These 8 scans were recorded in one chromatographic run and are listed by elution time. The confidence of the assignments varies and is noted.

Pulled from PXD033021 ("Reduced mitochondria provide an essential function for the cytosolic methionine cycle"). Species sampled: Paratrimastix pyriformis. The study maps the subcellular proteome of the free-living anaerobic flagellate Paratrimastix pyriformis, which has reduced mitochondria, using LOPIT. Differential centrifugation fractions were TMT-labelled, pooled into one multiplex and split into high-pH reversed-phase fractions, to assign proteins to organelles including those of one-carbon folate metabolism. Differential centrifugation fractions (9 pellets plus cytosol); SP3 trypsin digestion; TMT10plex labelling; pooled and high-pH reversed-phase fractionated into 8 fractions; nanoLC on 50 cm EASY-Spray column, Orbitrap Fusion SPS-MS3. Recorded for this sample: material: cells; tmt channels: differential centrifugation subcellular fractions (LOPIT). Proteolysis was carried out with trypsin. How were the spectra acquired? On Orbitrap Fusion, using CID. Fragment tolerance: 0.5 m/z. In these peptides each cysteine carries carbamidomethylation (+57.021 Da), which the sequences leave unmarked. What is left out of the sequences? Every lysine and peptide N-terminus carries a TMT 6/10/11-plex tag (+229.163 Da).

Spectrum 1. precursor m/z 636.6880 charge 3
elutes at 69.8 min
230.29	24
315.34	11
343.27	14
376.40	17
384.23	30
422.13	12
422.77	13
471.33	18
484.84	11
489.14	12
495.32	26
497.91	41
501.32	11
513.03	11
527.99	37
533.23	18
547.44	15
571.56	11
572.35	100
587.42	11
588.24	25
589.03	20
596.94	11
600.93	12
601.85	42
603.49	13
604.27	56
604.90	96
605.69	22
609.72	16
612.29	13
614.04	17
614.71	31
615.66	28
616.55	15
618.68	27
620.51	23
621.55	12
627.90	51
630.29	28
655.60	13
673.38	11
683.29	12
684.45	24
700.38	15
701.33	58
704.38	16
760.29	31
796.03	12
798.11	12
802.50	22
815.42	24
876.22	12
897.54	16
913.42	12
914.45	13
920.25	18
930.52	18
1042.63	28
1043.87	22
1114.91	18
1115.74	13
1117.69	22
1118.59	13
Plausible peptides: {"LTVSHVQVNQ[Deamidated]APTQR": 0.60, "LTVSHVQVN[Deamidated]QAPTQR": 0.40}
Peak labels for the first candidate: 315.34 [a1] | 343.27 [b1] | 384.23 [b5^2] | 497.91 [b7^2] | 501.32 [y4] | 547.44 [b8^2] | 571.56 [y10^2] | 572.35 [y5] | 604.27 [b9^2] | 683.29 [y12^2 or y6-H2O] | 701.33 [y6] | 704.38 [b11^2] | 815.42 [y7] | 914.45 [y8] | 1042.63 [y9]

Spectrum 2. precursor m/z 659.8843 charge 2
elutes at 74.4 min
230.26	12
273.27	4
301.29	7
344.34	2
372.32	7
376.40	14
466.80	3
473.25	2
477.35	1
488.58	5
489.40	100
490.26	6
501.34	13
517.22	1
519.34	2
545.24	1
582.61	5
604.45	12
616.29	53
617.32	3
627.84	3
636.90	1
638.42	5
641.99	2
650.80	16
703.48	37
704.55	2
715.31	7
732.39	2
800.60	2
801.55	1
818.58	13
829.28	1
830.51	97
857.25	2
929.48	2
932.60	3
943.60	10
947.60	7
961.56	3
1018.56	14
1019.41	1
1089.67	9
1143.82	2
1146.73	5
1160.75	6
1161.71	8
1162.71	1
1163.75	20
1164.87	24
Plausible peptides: {"AAQ[Deamidated]DVDLK": 0.99}
Intensity explained: 77% | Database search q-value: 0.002
Peak labels: 273.27 [a1] | 301.29 [b1] | 344.34 [a2] | 372.32 [b2] | 376.40 [y1] | 473.25 [a3] | 489.40 [y2] | 490.26 [y2+i] | 501.34 [b3] | 604.45 [y3] | 616.29 [b4] | 617.32 [b4+i] | 650.80 [prec-H2O^2] | 703.48 [y4] | 704.55 [y4+i] | 715.31 [b5] | 818.58 [y5] | 830.51 [b6] | 929.48 [y6-H2O] | 943.60 [b7] | 947.60 [y6] | 1018.56 [y7] | 1019.41 [y7+i]

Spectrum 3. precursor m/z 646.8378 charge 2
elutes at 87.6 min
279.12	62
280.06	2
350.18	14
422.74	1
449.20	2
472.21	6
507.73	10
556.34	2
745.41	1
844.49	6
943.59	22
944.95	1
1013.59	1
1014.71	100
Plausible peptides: {"ATNNDVVAPY": 0.90}
Intensity explained: 90% | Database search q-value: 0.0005 | Specificity: one end was not made by the enzyme
Peak labels: 279.12 [y2] | 350.18 [y3] | 449.20 [y4] | 745.41 [b5] | 844.49 [b6] | 943.59 [b7] | 1014.71 [b8]

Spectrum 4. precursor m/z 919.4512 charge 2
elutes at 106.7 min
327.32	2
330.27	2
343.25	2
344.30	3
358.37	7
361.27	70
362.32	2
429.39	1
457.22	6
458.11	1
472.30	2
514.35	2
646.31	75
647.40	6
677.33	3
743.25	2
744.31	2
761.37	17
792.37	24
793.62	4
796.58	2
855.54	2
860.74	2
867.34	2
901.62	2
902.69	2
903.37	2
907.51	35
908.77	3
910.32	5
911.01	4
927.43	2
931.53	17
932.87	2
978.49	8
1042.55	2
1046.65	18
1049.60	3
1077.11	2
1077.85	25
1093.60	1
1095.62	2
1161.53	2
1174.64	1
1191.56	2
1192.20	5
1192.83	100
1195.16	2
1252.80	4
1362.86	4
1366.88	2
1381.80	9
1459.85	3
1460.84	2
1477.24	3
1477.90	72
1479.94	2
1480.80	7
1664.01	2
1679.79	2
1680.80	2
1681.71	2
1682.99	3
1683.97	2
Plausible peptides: {"QVGYDDAVN[Deamidated]GIDWR": 0.90}
Intensity explained: 85% | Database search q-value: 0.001
Peak labels: 330.27 [a1] | 344.30 [y2-NH3] | 358.37 [b1] | 361.27 [y2] | 362.32 [y2+i] | 514.35 [b3] | 646.31 [y5] | 647.40 [y5+i] | 677.33 [b4] | 744.31 [y6-NH3] | 761.37 [y6] | 792.37 [b5] | 907.51 [b6] | 931.53 [y8] | 978.49 [b7] | 1046.65 [y9] | 1049.60 [a8] | 1077.85 [b8] | 1192.83 [b9] | 1362.86 [b11] | 1381.80 [y12] | 1459.85 [b12-H2O] | 1477.90 [b12] | 1480.80 [y13]

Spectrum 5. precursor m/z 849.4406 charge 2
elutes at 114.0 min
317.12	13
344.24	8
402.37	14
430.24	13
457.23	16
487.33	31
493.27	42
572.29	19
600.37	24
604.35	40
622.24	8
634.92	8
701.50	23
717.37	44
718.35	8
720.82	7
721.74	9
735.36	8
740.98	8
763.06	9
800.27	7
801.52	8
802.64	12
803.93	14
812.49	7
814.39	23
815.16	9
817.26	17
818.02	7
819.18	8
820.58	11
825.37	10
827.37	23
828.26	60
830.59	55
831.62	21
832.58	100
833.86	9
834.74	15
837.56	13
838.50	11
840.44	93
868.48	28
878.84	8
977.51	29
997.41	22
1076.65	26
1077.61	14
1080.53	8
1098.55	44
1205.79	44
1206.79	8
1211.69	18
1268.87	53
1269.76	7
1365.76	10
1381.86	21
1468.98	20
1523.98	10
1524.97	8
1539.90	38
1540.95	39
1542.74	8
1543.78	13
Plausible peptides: {"SLGLTEFVECSAR": 0.99}
Intensity explained: 54% | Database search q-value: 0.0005 | Specificity: one end was not made by the enzyme
Peak labels: 317.12 [b1] | 402.37 [a2] | 430.24 [b2] | 487.33 [b3] | 493.27 [y4] | 600.37 [b4] | 604.35 [y5-H2O] | 622.24 [y5] | 634.92 [y11^2] | 701.50 [b5] | 812.49 [b6-H2O] | 830.59 [b6] | 831.62 [b6+i] | 840.44 [prec-H2O^2] | 868.48 [y7] | 977.51 [b7] | 997.41 [y8] | 1076.65 [b8] | 1077.61 [b8+i] | 1080.53 [y9-H2O] | 1098.55 [y9] | 1205.79 [b9] | 1206.79 [b9+i] | 1211.69 [y10] | 1268.87 [y11] | 1269.76 [y11+i] | 1365.76 [b10] | 1381.86 [y12] | 1523.98 [b12] | 1524.97 [b12+i]

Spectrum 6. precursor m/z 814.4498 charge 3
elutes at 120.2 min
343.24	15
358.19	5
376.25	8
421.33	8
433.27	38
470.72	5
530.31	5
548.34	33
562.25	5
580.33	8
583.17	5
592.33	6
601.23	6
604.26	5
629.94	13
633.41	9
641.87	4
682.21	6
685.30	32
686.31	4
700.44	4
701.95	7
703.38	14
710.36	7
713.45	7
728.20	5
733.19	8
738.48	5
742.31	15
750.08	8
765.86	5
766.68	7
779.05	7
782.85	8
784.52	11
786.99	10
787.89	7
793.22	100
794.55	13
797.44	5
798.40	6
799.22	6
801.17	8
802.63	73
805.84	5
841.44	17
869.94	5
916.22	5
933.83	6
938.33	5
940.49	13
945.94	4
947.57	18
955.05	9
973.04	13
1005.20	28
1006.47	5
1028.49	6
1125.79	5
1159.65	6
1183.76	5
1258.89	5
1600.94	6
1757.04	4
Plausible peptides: {"NM[Oxidation]IVVPEMVGSVVGVHN[Deamidated]GK": 0.99}
Intensity explained: 56% | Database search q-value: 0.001
Peak labels: 343.24 [y4^2] | 358.19 [y1-H2O] | 376.25 [y1] | 421.33 [y6^2] | 433.27 [y2] | 470.72 [y7^2] | 530.31 [y3-H2O] | 548.34 [y3] | 580.33 [y15^3 or b8^2] | 592.33 [y10^2] | 604.26 [b3] | 629.94 [b9^2] | 641.87 [y11^2] | 685.30 [y4] | 701.95 [b11^2] | 703.38 [b4] | 742.31 [b12-H2O^2] | 784.52 [y5] | 801.17 [b13^2] | 802.63 [b5] | 841.44 [y6] | 940.49 [y7] | 947.57 [b16^2] | 1005.20 [b17^2] | 1028.49 [b7] | 1159.65 [b8] | 1183.76 [y10] | 1600.94 [b13] | 1757.04 [b15]

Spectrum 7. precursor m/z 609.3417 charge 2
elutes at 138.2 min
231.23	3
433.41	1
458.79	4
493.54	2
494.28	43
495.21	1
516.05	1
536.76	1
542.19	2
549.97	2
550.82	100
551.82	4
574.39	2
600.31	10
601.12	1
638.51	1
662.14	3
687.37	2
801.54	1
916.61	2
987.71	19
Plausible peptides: {"MNVLNDALV": 0.90}
Intensity explained: 19% | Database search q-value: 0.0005 | Specificity: one end was not made by the enzyme
Peak labels: 231.23 [y2] | 574.39 [b3] | 600.31 [prec-H2O^2] | 687.37 [b4] | 801.54 [b5] | 916.61 [b6] | 987.71 [b7]

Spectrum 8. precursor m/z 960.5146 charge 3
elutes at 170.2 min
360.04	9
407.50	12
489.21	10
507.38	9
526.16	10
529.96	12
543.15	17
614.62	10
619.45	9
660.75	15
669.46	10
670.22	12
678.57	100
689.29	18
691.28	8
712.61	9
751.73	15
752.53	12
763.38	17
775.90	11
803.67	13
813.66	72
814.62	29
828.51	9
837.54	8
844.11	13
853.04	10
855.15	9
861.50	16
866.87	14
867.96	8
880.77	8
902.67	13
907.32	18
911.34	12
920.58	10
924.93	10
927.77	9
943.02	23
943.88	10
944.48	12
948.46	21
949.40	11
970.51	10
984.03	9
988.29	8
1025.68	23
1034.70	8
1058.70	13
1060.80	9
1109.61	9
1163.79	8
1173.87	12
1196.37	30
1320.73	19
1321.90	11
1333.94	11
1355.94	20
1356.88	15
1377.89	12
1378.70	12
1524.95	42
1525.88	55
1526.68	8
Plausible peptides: {"QILDEMVDFGFPNTTEPNILK": 0.90}
Intensity explained: 40% | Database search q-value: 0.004 | Specificity: one end was not made by the enzyme
Peak labels: 407.50 [y5^2] | 678.57 [y10^2] | 813.66 [y5] | 814.62 [y5+i] | 828.51 [b5] | 1058.70 [b7] | 1173.87 [b8] | 1196.37 [b19^2 or y19-H2O^2] | 1320.73 [b9] | 1321.90 [b9+i] | 1355.94 [y10] | 1356.88 [y10+i] | 1377.89 [b10] | 1378.70 [b10+i] | 1524.95 [b11]